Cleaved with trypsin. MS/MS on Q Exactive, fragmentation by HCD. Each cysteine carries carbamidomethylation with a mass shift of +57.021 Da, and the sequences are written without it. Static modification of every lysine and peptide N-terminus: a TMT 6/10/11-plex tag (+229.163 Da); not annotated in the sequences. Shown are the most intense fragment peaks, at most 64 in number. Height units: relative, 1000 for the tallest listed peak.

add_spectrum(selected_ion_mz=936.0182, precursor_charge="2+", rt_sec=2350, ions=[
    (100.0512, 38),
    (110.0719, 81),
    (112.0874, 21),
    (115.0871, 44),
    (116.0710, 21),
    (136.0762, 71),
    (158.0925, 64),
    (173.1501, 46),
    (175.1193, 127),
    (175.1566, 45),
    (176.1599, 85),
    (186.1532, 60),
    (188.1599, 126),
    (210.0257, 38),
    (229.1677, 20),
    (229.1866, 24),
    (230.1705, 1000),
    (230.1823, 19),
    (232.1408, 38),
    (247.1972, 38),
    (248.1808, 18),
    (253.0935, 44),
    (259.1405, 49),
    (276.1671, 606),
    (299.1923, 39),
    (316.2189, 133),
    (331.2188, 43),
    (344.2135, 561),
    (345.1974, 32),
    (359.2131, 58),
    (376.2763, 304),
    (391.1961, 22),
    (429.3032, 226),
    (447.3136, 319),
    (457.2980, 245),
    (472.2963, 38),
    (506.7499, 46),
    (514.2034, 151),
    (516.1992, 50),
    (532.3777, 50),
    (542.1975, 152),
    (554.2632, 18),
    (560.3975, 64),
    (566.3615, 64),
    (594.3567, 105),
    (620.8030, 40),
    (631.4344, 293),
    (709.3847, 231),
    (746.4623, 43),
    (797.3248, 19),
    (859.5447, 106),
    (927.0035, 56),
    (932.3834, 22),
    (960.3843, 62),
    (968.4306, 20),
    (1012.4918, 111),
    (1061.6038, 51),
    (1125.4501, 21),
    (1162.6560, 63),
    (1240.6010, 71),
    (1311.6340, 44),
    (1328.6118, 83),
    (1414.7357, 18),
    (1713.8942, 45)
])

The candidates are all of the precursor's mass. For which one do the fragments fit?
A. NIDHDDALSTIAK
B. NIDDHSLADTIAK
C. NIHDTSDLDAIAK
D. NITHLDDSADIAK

C, NIHDTSDLDAIAK.

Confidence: secure
Fragment matches: 376.28 [y1] | 447.31 [y2] | 560.40 [y3] | 631.43 [y4] | 746.46 [y5] | 859.54 [y6] | 1061.60 [y8] | 1162.66 [y9] | 1414.74 [y11] | 344.21 [b1] | 457.30 [b2] | 594.36 [b3] | 709.38 [b4] | 1012.49 [b7] | 506.75 [b7(2+)] | 1240.60 [b9] | 620.80 [b9(2+)] | 1311.63 [b10] | 316.22 [a1] | 429.30 [a2] | 566.36 [a3] | 253.09 [int. HD] | 110.07 [imm H] | 230.17 [cleaved tag]